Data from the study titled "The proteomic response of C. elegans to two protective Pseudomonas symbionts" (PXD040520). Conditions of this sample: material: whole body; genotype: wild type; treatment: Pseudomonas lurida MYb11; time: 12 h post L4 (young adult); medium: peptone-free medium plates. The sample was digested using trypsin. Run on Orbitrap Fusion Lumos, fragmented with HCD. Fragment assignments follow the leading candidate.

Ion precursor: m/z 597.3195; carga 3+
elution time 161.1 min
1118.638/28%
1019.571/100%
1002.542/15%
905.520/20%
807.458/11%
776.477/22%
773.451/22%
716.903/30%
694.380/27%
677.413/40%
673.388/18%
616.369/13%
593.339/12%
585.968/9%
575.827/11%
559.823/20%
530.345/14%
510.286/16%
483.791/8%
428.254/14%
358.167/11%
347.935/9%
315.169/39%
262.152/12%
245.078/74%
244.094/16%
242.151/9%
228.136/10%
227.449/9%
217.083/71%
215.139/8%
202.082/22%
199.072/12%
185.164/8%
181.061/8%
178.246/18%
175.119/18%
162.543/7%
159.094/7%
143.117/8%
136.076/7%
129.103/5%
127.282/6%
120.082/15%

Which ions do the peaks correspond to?
- y1+, 175.119
- y4+, 530.345
- y5+, 677.413
- y6+, 776.477
- y7+, 905.520
- y8+, 1019.571
- y8++, 510.286
- y9+, 1118.638
- y9++, 559.823
- y10++, 616.369
- y11++, 673.388
- y12++, 716.903
- y13++, 773.451
- b2+, 245.078
- b3+, 358.167
- y8-NH3+, 1002.542
- a2+, 217.083
- int SN, 202.082
- int NL, 228.136
- int NE, 244.094
- int LSN, 315.169
- int LSNL, 428.254
- Imm-F, 120.082

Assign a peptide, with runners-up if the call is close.
* DELSNLVNEVFNLKR - 99%

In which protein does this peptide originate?
DUF2013 domain-containing protein (CELE_F41G3.6, Q20287), residues 282 to 296.